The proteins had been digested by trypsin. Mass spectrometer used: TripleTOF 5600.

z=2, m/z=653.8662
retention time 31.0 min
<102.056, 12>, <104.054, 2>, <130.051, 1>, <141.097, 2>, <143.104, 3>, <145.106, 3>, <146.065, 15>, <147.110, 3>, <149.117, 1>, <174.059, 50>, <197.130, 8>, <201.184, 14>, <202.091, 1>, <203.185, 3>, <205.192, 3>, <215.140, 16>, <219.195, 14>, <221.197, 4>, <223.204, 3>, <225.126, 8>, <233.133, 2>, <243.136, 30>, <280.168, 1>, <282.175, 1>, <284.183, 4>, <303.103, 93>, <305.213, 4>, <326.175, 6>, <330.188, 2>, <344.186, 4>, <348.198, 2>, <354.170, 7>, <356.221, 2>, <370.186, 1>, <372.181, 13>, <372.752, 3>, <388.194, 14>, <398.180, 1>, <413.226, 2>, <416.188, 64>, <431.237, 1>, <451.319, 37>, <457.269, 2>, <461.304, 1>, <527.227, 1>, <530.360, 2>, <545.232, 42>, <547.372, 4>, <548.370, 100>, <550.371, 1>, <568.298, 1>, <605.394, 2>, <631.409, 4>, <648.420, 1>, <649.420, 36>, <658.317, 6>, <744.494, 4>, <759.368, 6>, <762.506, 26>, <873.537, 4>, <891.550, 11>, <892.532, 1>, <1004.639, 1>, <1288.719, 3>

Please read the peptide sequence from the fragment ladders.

Precursor m/z 653.8662 at 2+ works out to 1305.718 Da neutral mass.

The y series goes from the C-terminus, and its starting value is water plus a proton (19.018):
y1 451.319: +432.301 = K(+304.21)
y2 548.370: +97.051 = P
y3 649.420: +101.050 = T
y4 762.506: +113.086 = L/I
y5 891.550: +129.044 = E
y6 1004.639: +113.089 = L/I
Interval from the last y ion to the full peptide (MH+): 302.09 = a stretch of undetermined residues

b series from the N-terminal end, starting value H+ (1.007):
b1 174.059: +173.052 = M with the terminal +42.01
b2 303.103: +129.044 = E
b3 416.188: +113.085 = L/I
b4 545.232: +129.044 = E
b5 658.317: +113.085 = L/I
b6 759.368: +101.051 = T
Taking water and the last b ion from MH+ leaves 529.35 = possibly K(+304.21) + P (order not shown)

The peptide comes out as (+42.01)-MELELTPK(+304.21), calculated mass 1305.716 Da. Note that the steps do not separate L from I.

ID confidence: 0.99
Peak identities:
mz,ion
451.319,y1
548.370,y2
649.420,y3
762.506,y4
891.550,y5
1004.639,y6
174.059,b1
303.103,b2
416.188,b3
545.232,b4
658.317,b5
759.368,b6
631.409,y3-H2O
744.494,y4-H2O
372.752,y4-H2O 2+
873.537,y5-H2O
398.180,b3-H2O
527.227,b4-H2O
146.065,a1
388.194,a3
197.130,internal LT-H2O
215.140,internal LT
225.126,internal EL-H2O
243.136,internal EL
326.175,internal ELT-H2O
344.186,internal ELT
354.170,internal ELE-H2O
356.221,internal LEL
372.181,internal ELE
457.269,internal LELT
102.056,E immonium
104.054,M immonium
305.213,tag ion